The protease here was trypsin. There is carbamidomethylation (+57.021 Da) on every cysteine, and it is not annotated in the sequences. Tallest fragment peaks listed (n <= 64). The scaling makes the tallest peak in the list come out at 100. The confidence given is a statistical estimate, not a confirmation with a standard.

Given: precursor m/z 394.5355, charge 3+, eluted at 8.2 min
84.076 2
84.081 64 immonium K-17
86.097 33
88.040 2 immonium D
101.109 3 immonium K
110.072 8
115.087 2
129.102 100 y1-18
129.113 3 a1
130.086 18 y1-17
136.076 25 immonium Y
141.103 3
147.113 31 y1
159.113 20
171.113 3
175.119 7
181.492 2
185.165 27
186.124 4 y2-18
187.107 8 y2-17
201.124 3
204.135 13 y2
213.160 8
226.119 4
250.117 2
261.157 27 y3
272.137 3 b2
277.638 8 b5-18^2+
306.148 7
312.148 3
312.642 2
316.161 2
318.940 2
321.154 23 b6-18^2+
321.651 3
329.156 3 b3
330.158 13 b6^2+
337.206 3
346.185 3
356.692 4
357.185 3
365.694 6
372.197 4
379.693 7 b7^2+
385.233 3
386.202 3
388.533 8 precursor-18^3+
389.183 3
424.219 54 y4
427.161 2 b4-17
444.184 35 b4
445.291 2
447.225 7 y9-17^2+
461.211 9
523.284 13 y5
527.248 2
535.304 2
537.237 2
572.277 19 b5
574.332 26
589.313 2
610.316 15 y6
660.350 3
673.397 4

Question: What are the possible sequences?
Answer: RDGDKSVYGGK
Certainty: 99%
Alternative assignments: nothing close

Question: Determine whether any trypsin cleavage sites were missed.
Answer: Missed cleavages: 2; C-terminal to R1 and K5.